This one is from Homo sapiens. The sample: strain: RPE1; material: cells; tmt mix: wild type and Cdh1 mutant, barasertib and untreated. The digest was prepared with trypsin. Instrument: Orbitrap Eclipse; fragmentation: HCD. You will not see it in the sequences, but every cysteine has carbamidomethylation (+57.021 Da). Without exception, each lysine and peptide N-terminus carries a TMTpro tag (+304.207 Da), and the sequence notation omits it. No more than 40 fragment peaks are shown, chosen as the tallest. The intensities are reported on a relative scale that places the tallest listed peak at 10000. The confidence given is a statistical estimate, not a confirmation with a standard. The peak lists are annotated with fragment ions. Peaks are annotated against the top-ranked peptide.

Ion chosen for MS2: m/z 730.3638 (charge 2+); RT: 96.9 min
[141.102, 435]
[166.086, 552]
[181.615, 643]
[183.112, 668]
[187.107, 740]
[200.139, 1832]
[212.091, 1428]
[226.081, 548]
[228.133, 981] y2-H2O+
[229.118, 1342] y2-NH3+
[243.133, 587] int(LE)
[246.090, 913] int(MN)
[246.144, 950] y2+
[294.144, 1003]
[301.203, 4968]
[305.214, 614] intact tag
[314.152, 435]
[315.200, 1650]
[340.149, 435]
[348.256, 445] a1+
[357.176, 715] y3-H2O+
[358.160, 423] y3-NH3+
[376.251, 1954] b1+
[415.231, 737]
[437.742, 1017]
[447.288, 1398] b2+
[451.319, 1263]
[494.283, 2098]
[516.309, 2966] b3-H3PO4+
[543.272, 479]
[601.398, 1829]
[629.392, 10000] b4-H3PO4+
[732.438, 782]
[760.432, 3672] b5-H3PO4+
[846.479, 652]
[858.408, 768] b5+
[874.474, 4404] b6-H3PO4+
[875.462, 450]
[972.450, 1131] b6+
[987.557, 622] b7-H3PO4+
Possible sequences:
1. AAS[+79.9663]LMNLENI (prob. 0.99)
PTMs: phosphorylation on S3
Elemental formula: C53[13C]7H104N13[15N]2O22PS
Calculated mass: 1458.7114 Da
Matched intensity: 58%
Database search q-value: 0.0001
Source protein: Sodium channel and clathrin linker 1 (SCLT1, Q96NL6)
Location: 679-688
Organism: Homo sapiens
Neutral mass: 1458.713 Da
Residues whose order the peaks leave open: S3-M5, L7-E8, N9-I10